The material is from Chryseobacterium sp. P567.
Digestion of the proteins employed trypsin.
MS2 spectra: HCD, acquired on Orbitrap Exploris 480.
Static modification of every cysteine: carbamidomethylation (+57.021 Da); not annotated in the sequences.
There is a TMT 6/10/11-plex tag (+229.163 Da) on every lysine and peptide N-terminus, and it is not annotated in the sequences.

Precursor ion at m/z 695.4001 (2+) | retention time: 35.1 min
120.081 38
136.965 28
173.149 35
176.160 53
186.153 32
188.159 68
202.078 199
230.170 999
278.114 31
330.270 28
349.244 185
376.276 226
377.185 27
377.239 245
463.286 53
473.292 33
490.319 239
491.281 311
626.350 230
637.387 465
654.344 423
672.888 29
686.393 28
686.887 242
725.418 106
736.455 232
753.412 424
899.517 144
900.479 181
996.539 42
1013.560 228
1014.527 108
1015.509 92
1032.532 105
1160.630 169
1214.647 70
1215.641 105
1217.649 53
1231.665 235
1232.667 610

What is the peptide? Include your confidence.
- FNYVFNK - near certain, 99%

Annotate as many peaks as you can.
120.081 = Imm-F, 230.170 = intact tag, 278.114 = NY internal, 349.244 = a1, 376.276 = y1, 377.239 = b1, 463.286 = a2, 473.292 = y2-NH3, 490.319 = y2, 491.281 = b2, 626.350 = a3, 637.387 = y3, 654.344 = b3, 686.393 = precursor-H2O(2+), 686.887 = precursor-NH3(2+), 725.418 = a4, 736.455 = y4, 753.412 = b4, 899.517 = y5, 900.479 = b5, 996.539 = y6-NH3, 1013.560 = y6, 1014.527 = b6

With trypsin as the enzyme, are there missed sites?
Missed cleavages: none.

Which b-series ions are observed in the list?
b1, b2, b3, b4, b5 and b6.